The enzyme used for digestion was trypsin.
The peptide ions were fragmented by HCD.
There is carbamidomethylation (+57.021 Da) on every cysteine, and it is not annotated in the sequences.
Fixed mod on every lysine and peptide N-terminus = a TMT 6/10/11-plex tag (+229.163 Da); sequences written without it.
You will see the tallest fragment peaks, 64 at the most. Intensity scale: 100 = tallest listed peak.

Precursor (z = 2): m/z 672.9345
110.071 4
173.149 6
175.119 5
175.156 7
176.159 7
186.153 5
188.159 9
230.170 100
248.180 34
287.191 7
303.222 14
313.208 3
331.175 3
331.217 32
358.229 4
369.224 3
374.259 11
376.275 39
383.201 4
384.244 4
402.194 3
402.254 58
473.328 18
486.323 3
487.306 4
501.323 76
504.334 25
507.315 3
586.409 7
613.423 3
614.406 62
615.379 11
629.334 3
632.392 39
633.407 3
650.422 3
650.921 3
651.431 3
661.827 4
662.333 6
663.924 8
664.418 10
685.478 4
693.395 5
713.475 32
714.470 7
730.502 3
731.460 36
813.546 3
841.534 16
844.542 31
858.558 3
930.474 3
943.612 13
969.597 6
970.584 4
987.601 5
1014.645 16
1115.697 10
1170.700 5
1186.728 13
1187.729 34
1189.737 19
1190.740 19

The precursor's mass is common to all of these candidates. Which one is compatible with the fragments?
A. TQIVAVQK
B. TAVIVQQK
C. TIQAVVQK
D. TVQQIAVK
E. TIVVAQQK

Answer: B
Matched ions (b and y): 6 for A, 14 for B, 6 for C, 4 for D and 8 for E.

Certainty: very strong
Ion assignments:
m/z 230.170: tag ion
m/z 303.222: a1
m/z 331.217: b1
m/z 374.259: a2
m/z 376.275: y1
m/z 384.244: b2-H2O
m/z 402.254: b2
m/z 473.328: a3
m/z 486.323: y2-H2O
m/z 487.306: y2-NH3
m/z 501.323: b3
m/z 504.334: y2
m/z 586.409: a4
m/z 614.406: b4
m/z 632.392: y3
m/z 663.924: parent-H2O^2
m/z 664.418: parent-NH3^2
m/z 685.478: a5
m/z 713.475: b5
m/z 731.460: y4
m/z 841.534: b6
m/z 844.542: y5
m/z 943.612: y6
m/z 969.597: b7
m/z 1014.645: y7